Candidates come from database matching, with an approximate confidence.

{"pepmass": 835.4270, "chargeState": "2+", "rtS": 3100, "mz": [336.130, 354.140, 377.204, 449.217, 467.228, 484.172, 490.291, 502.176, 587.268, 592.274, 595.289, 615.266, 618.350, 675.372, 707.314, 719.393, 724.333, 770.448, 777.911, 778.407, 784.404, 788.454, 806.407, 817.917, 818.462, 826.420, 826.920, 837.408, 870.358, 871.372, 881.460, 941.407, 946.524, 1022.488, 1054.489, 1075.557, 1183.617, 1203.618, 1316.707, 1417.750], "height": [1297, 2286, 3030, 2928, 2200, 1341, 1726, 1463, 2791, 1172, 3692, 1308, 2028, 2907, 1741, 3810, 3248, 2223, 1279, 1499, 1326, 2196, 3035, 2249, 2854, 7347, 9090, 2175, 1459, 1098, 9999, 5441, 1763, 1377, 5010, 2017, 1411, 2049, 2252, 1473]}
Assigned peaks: 377.204 (y3); 490.291 (y4); 618.350 (y5); 719.393 (y6); 818.462 (y7); 946.524 (y8); 1075.557 (y9); 1203.618 (y10); 1316.707 (y11); 1417.750 (y12); 777.911 (y13 2+); 354.140 (b3); 467.228 (b4); 595.289 (b5); 724.333 (b6); 336.130 (b3-H2O); 449.217 (b4-H2O); 826.420 (p-H2O 2+); 826.920 (p-NH3 2+); 778.407 (y13 2+ isotope)
Possible sequences: {"N[+0.9840]HTLQEQVTQLTEK": "98%"}
Intensity explained: 53%
Backbone bonds with an ion: 11 of 13
Protein match: Early endosome antigen 1 (EEA1, Q15075)
Residues: 570-583
Observed mass: 1668.839 Da
Stretches of unproven order: T12-K14

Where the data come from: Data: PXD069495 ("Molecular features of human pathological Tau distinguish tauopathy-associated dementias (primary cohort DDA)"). The specimen is from Homo sapiens. Cortex homogenised, sarkosyl-insoluble fraction isolated by ultracentrifugation, FASP trypsin digestion with acrylamide alkylation, C18 desalting; nanoElute C18 90 min gradient on timsTOF Pro in DDA-PASEF mode. The sample: material: cerebral cortex; clinical group: Alzheimer disease; extract: sarkosyl-insoluble fraction. Proteolytic enzyme: trypsin. Measurements were performed with timsTOF Pro as the instrument.